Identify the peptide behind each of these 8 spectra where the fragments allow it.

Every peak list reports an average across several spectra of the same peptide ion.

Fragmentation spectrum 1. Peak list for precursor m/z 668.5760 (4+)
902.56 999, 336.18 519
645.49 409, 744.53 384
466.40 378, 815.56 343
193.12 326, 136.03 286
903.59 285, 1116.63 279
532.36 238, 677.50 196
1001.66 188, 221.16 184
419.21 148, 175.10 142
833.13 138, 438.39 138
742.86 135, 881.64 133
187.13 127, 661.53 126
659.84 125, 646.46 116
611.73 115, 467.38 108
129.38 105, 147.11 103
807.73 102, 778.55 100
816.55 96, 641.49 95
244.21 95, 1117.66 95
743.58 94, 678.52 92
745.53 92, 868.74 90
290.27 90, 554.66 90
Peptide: RPIVPNM(+15.99)SFEYVDSEIHEDLHK
Confidence: probable
Formula: C118H179N31O38S
Fragment annotation: 136.03 -> immonium Y, 147.11 -> y1, 438.39 -> a4, 466.40 -> b4, 467.38 -> b4 13C, 611.73 -> y10^2+, 641.49 -> y5, 661.53 -> y11^2+, 677.50 -> b6, 678.52 -> b6 13C, 742.86 -> y12^2+, 778.55 -> y6, 807.73 -> y13^2+

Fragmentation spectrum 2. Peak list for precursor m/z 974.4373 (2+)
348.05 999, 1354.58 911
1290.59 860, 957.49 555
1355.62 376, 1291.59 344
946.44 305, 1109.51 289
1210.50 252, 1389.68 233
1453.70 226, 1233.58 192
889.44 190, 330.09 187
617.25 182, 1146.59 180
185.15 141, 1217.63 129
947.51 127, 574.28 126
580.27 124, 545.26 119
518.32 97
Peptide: SMEFVGSTVESLTM(+15.99)EER
Confidence: probable
Formula: C80H130N20O32S2
Fragment annotation: 330.09 -> b3-H2O, 348.05 -> b3, 580.27 -> y4, 1109.51 -> y9, 1210.50 -> y10, 1354.58 -> y12, 1355.62 -> y12 13C, 1453.70 -> y13

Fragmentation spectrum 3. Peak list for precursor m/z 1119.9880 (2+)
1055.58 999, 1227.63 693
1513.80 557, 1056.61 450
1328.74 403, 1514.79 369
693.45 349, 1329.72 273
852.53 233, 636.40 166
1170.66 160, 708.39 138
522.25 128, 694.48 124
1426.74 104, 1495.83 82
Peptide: SYDSSWANTGDGFGTGGLYGAR
Confidence: probable
Formula: C97H135N27O35
Fragment annotation: 522.25 -> b5-H2O, 636.40 -> y6, 693.45 -> y7, 694.48 -> y7 13C, 708.39 -> b6-H2O, 1055.58 -> y11, 1056.61 -> y11 13C, 1170.66 -> y12, 1227.63 -> y13, 1328.74 -> y14, 1329.72 -> y14 13C, 1495.83 -> y16-H2O, 1513.80 -> y16, 1514.79 -> y16 13C

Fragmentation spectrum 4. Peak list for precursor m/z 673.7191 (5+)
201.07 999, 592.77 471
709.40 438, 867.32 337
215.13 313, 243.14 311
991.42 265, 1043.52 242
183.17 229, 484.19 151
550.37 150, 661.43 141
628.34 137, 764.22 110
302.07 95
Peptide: VEATYSTDIQLENEEVDKKEEDQHANTTK
Confidence: uncertain
Fragment annotation: 201.07 -> a2, 628.34 -> y16-H2O^3+, 867.32 -> b8, 1043.52 -> y9

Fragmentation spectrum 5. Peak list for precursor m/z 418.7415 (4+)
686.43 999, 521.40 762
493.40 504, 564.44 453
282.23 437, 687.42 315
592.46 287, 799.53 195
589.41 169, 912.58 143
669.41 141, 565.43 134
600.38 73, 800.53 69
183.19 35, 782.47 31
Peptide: RVPPAAPALLPNYHR
Confidence: probable
Formula: C77H122N24O18
Fragment annotation: 493.40 -> a5 or b10^2+, 521.40 -> b5, 564.44 -> a6, 589.41 -> y4, 592.46 -> b6, 669.41 -> y5-NH3, 686.43 -> y5, 687.42 -> y5 13C, 782.47 -> y6-NH3, 799.53 -> y6, 800.53 -> y6 13C, 912.58 -> y7

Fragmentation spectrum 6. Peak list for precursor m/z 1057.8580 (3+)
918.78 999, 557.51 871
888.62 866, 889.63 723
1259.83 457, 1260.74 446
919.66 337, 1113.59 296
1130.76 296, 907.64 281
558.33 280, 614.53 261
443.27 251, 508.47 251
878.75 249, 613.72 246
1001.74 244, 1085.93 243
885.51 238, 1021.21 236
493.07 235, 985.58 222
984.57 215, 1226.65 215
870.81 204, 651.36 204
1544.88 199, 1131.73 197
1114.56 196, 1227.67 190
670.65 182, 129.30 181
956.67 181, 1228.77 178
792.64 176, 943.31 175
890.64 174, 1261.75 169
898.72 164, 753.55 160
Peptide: RQN(+0.98)HDAYVEIIEDGDGVEEIPALVYVAR
Confidence: uncertain
Alternative assignments: RQ(+0.98)NHDAYVEIIEDGDGVEEIPALVYVAR (uncertain)
Fragment annotation for the first candidate: 129.30 -> a1, 508.47 -> y4, 614.53 -> b10^2+, 888.62 -> y8, 898.72 -> b16-H2O^2+, 907.64 -> b16^2+ or y17-H2O^2+, 943.31 -> b25^3+, 985.58 -> b8, 1001.74 -> y9, 1085.93 -> b19^2+ or y20-NH3^2+, 1130.76 -> y10, 1131.73 -> y10 13C, 1226.65 -> b22^2+, 1259.83 -> y11

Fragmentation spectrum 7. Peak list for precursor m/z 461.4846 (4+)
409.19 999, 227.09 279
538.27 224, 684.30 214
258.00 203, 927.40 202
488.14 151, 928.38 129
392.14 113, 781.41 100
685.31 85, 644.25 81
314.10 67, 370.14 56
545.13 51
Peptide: VGEAM(+15.99)TTLPENFKPHR
Confidence: uncertain
Fragment annotation: 258.00 -> a3, 392.14 -> y3-NH3, 409.19 -> y3, 684.30 -> y5, 685.31 -> y5 13C, 781.41 -> y6-NH3, 927.40 -> y7, 928.38 -> y7 13C

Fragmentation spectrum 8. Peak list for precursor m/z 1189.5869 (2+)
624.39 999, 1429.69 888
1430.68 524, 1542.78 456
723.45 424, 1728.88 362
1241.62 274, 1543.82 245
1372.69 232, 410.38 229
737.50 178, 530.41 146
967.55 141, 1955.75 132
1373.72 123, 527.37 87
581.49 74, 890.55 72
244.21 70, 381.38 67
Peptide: VLPIGGLGEIGMNC(+57.02)MLVGNYDR
Confidence: probable
Formula: C102H168N28O31S3
Fragment annotation: 624.39 -> y5, 723.45 -> y6, 967.55 -> y8, 1241.62 -> y10, 1372.69 -> y11, 1373.72 -> y11 13C, 1429.69 -> y12, 1430.68 -> y12 13C, 1542.78 -> y13, 1543.82 -> y13 13C, 1728.88 -> y15

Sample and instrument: The material is from Zea mays. Which fragmentation method? HCD. The fragment scans are low resolution (about ±0.5 m/z).